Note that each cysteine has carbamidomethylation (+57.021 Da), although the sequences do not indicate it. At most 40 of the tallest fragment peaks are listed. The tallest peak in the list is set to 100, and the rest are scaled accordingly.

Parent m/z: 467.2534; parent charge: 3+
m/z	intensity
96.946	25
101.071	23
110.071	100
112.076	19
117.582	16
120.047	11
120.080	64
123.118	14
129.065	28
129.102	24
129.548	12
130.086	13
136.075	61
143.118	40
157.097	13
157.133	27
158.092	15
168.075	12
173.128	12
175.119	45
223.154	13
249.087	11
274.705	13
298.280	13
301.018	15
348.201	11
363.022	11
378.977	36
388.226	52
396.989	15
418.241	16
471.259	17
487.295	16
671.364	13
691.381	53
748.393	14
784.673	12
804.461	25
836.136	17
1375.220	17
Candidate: M[+15.9949]TPLHIGFVGVGR (very strong, 99%)
Modifications: oxidation on M1; Calculated mass: 1398.7442 Da; Intensity explained: 49%; Backbone bonds with an ion: 8 of 12; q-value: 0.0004; From protein: Putative 3-hydroxyisobutyrate dehydrogenase (NITMOv2_2331, A0A0K2GCR0); Protein positions: 1-13; Order not shown by the fragments: P3-L4, G7-F8, G10-G12
Matched peaks: imm H (110.07), a1 (120.05), imm F (120.08), int. VG-CO (129.10), int. VG (157.10), y1-NH3 (158.09), y1 (175.12), b2 (249.09), int. PLH (348.20), y4 (388.23), y12 3+ (418.24), y9 2+ (471.26), y5 (487.30), y7 (691.38), y8 (804.46)

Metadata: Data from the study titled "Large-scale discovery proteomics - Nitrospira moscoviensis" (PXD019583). The sample originates from Nitrospira moscoviensis. The sample: run type: fraction series; strain: M-1; genome: NZ_CP011801.1; material: cells; medium: NOB mineral salts medium with nitrite; setting: membrane bioreactor, steady state; extract: soluble protein fraction, high pH reversed-phase fractionated; fraction: high pH fraction 8. Proteins were proteolysed with trypsin. Mass spectrometer: Q Exactive.